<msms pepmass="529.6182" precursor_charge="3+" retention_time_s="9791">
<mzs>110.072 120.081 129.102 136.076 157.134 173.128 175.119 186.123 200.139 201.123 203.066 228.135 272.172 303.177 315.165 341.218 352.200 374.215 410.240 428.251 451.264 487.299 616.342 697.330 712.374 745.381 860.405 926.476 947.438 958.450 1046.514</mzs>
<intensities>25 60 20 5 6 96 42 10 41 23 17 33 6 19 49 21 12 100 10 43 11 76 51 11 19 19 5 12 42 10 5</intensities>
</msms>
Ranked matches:
1) SINLLVSDEELAQR - 0.99
Formula: C67H115N19O25
Explained intensity: 77%
Bond coverage: 12 of 13
Residues the ladder does not order: S1-I2
Matched peaks: [(175.119, "y1 +R"), (303.177, "y2 +Q"), (374.215, "y3 +A"), (487.299, "y4 +L"), (616.342, "y5 +E"), (745.381, "y6 +E"), (860.405, "y7 +D"), (947.438, "y8 +S"), (1046.514, "y9 +V"), (201.123, "b2 +SI"), (315.165, "b3 +N"), (428.251, "b4 +L"), (410.240, "b4-H2O"), (173.128, "a2"), (200.139, "internal-IN-CO"), (203.066, "internal-SD"), (228.135, "internal-IN"), (341.218, "internal-INL")]

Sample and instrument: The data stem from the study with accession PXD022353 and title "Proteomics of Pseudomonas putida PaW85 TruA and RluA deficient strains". The sample was sourced from Pseudomonas putida KT2440. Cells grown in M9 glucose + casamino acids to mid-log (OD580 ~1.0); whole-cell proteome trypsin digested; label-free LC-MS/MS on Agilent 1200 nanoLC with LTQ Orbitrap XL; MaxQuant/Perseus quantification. Sample conditions: strain: PaW85 (KT2440 isogenic); material: whole cells; genotype: rluA deletion; medium: M9 glucose + casamino acids; time: mid-log phase. Digestion: trypsin. The data come from LTQ Orbitrap XL.